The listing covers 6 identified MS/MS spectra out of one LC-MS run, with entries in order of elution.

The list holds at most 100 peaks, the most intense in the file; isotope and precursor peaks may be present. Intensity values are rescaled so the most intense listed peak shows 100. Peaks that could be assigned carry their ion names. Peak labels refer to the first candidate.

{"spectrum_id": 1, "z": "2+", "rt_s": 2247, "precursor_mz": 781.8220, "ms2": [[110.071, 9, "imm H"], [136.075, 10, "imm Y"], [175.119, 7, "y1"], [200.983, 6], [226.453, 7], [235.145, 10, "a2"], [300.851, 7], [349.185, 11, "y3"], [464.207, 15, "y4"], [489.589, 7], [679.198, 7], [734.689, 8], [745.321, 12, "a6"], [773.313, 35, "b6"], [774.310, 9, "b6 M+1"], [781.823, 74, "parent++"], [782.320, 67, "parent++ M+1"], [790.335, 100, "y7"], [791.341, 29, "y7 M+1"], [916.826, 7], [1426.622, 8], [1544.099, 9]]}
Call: VYEDEHPNDDSSR (good)
Explained intensity: 85%; Protein match: LPS-assembly protein LptD (lptD, Q8XA13); Position in protein: 297-309; Taxon: Escherichia coli

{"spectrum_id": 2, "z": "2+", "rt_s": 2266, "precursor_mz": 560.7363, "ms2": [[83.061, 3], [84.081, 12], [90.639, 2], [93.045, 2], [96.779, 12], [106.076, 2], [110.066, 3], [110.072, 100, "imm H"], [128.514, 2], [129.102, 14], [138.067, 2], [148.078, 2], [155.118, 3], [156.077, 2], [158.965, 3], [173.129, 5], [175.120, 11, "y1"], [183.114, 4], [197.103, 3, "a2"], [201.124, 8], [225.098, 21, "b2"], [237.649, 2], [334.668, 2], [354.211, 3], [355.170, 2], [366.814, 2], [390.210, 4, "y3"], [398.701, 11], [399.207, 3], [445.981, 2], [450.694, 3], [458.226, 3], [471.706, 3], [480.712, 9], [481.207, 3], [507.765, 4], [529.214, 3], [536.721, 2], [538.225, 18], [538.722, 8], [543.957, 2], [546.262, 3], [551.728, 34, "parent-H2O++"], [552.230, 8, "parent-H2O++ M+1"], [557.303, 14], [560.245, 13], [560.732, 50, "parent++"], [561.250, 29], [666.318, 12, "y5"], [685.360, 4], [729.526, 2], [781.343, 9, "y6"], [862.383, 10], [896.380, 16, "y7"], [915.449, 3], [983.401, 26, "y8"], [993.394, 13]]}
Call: HSDDFEQSR (firm)
Explained intensity: 53%; Protein match: Ribosomal RNA small subunit methyltransferase C (rsmC, Q8X510); Position in protein: 14-22; Taxon: Escherichia coli

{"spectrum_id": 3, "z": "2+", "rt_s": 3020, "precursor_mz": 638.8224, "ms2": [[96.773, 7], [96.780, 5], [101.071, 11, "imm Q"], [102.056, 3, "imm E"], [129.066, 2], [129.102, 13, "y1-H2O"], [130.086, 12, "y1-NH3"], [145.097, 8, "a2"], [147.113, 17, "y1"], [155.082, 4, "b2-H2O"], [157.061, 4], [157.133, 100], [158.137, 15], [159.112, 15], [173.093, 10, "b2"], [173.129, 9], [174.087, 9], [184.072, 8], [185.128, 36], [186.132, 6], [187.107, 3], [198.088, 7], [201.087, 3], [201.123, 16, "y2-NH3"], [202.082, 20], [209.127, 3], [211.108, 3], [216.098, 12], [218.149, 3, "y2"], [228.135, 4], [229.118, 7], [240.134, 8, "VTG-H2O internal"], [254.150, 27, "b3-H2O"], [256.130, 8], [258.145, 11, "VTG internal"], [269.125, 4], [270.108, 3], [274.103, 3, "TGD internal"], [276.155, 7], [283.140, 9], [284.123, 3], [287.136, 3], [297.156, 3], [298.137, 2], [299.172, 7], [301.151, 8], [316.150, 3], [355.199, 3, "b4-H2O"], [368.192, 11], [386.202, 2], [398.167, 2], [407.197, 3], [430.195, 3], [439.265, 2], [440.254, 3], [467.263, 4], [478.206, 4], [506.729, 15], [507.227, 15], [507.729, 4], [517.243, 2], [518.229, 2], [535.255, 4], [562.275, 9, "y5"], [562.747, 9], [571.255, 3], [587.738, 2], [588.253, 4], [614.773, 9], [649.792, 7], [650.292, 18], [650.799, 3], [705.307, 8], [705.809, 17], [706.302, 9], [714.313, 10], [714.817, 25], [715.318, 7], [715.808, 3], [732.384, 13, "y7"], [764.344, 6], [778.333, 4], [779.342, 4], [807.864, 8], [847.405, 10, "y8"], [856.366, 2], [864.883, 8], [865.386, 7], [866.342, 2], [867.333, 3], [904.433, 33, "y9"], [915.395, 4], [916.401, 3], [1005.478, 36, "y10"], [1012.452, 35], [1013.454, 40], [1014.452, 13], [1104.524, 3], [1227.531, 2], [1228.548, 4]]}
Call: ATVTGDGLSQEAK (firm)
Explained intensity: 26%; Protein match: Potassium binding protein Kbp (kbp, P0ADE6); Position in protein: 55-67; Taxon: Escherichia coli
Further peaks fit a co-eluting peptide: ALNSVEASQPHQDQMEK [z=3] - b2 185.128, y2 276.155, b3 299.172, b4 386.202, y4 535.255, y6 778.333, y7 915.395, y8 1012.452, y10 1227.531

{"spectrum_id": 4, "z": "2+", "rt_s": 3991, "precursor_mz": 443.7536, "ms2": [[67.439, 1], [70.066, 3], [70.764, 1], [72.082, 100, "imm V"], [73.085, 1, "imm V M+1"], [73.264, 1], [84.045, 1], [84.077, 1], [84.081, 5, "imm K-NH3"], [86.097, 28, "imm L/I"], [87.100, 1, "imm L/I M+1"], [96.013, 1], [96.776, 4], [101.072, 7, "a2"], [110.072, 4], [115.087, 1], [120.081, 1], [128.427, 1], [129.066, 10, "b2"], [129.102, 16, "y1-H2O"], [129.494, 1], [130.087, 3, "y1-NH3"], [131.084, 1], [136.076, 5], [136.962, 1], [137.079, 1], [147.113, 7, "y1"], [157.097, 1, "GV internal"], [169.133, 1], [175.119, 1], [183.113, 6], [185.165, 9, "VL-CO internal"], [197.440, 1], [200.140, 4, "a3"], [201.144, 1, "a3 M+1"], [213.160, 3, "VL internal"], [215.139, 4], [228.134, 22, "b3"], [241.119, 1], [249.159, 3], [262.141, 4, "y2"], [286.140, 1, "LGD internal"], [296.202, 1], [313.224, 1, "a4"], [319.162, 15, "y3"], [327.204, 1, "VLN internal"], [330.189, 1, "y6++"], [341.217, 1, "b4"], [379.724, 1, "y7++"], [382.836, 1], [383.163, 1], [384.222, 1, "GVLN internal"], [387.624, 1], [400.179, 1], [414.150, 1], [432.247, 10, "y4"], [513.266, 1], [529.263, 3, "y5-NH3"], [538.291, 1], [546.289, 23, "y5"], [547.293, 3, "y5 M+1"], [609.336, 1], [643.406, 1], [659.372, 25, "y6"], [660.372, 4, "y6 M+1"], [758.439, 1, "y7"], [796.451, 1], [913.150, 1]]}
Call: AGVLNLGDK (firm)
Explained intensity: 86%; Protein match: Colicin I receptor (cirA, P17315); Position in protein: 631-639; Taxon: Escherichia coli

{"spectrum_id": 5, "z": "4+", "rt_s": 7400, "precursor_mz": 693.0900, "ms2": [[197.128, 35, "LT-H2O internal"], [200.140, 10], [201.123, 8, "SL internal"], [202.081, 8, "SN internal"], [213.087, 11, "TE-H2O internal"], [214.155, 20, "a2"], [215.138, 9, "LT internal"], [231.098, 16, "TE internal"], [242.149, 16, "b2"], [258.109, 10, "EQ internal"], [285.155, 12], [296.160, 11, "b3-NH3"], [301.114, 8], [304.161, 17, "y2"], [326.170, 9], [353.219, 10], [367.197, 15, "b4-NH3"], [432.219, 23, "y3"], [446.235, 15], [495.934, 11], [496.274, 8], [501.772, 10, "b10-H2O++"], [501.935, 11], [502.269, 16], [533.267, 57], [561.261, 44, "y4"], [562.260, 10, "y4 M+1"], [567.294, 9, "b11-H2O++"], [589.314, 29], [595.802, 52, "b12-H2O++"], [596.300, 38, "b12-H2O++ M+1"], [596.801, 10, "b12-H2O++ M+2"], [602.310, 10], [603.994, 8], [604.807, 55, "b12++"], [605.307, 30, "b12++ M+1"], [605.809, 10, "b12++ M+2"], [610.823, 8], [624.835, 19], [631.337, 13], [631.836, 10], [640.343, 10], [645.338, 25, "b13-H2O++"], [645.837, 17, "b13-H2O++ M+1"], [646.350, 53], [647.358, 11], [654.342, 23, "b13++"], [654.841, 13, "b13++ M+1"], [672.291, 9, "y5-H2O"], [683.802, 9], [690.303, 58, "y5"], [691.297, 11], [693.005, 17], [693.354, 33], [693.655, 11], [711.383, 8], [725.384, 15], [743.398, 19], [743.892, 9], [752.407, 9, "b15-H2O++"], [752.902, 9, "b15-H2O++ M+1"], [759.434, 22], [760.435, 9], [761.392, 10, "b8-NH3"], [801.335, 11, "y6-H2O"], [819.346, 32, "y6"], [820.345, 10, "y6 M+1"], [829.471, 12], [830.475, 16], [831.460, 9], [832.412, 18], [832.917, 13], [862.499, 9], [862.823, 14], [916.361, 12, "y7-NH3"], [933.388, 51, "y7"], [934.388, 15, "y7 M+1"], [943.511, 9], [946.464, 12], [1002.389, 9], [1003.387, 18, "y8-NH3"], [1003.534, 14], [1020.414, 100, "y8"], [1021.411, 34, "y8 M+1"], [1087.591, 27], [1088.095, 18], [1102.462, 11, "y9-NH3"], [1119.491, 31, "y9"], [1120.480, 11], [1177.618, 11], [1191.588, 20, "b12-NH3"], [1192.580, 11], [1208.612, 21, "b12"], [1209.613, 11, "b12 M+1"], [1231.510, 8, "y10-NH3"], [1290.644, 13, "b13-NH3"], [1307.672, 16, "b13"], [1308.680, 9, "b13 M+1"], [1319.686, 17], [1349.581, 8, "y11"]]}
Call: QLAAVAHSLEMGVLTEVSNEEEQER (firm)
Explained intensity: 59%; Protein match: Tryptophan biosynthesis protein TrpCF (trpC, P00909); Position in protein: 149-173; Taxon: Escherichia coli

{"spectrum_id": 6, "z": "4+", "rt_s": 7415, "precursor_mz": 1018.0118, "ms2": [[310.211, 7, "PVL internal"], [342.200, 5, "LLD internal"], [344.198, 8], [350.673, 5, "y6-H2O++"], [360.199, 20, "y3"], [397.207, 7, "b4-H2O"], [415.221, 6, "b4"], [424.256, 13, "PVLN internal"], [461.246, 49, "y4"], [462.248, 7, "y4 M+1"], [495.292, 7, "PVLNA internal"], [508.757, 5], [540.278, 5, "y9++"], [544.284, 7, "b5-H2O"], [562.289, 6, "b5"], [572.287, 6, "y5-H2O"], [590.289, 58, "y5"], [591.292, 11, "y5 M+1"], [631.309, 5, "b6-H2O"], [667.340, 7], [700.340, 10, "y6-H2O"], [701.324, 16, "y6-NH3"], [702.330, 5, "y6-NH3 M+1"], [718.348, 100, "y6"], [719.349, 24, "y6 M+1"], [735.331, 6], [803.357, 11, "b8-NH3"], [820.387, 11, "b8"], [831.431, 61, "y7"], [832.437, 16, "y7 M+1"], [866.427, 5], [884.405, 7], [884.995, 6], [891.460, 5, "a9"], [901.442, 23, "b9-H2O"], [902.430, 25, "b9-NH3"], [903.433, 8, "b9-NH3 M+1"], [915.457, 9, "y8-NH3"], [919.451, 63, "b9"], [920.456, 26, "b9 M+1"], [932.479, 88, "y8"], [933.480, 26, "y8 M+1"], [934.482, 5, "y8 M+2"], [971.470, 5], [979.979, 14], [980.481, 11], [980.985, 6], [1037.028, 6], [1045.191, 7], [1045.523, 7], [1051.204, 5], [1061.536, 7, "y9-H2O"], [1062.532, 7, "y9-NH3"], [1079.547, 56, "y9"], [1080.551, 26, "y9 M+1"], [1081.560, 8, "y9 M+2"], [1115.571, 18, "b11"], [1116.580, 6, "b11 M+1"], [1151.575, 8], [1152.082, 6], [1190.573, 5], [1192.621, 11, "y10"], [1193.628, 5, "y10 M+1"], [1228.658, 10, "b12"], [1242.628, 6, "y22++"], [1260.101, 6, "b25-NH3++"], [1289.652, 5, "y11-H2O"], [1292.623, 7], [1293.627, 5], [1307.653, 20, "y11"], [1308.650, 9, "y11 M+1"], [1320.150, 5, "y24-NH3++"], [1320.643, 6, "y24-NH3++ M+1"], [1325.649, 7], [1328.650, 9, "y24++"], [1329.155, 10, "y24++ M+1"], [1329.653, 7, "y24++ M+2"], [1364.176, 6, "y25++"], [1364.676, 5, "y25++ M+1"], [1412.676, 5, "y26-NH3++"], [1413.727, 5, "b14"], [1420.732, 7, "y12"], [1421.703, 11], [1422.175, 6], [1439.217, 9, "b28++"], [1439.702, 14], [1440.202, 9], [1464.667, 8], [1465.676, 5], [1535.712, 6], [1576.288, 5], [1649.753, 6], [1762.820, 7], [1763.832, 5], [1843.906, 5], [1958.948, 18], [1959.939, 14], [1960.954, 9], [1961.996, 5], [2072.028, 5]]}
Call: LATEFSGNVPVLNAGDGSNQHPTQTLLDLFTIQETQGR (firm)
Explained intensity: 78%; Protein match: Aspartate carbamoyltransferase catalytic subunit (pyrB, P0A788); Position in protein: 115-152; Taxon: Escherichia coli

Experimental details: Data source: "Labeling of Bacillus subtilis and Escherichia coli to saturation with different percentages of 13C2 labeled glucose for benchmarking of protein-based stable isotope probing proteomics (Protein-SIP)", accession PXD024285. The study covers Escherichia coli and Bacillus subtilis subsp. subtilis 6051-HGW. Benchmark for protein-based stable isotope probing: Escherichia coli and Bacillus subtilis pure cultures were grown to saturation labeling with glucose in which 0 to 10% was replaced by single-carbon labeled 13C2 glucose (eight levels, triplicate cultures). Proteomes were measured to test algorithms estimating 13C content of peptides. Sample details: strain: K12; material: cells; medium: M9 minimal medium with glucose; treatment: glucose-2-13C labeling; dose: 0% 13C2 glucose (natural abundance). Digest: trypsin. Spectra from Q Exactive Plus, fragmentation method HCD.